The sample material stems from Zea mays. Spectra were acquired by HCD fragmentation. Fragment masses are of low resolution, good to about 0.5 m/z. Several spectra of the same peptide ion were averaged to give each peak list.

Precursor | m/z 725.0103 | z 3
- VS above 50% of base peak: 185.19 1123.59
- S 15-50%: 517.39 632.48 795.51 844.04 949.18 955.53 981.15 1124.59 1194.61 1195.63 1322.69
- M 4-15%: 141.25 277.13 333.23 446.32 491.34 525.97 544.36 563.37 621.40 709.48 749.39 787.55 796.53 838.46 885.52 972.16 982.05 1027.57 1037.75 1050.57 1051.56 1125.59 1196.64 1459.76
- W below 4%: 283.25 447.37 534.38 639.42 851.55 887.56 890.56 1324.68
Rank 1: VLEM[+15.9949]PGAHQAPAC[+57.0215]YDALSAR
How sure: high
Backbone bonds with an ion: 12 of 19
Fragment matches: {"a2": 185.19, "y3": 333.23, "y4": 446.32, "y4 13C": 447.37, "y5": 517.39, "b10²⁺": 525.97, "y6": 632.48, "y7": 795.51, "y7 13C": 796.53, "b8": 851.55, "y8": 955.53, "y18-H2O²⁺": 972.16, "y18²⁺": 981.15, "y19²⁺": 1037.75, "b10": 1050.57, "b10 13C": 1051.56, "y10": 1123.59, "y10 13C": 1124.59, "y11": 1194.61, "y11 13C": 1195.63, "y12": 1322.69, "y13": 1459.76}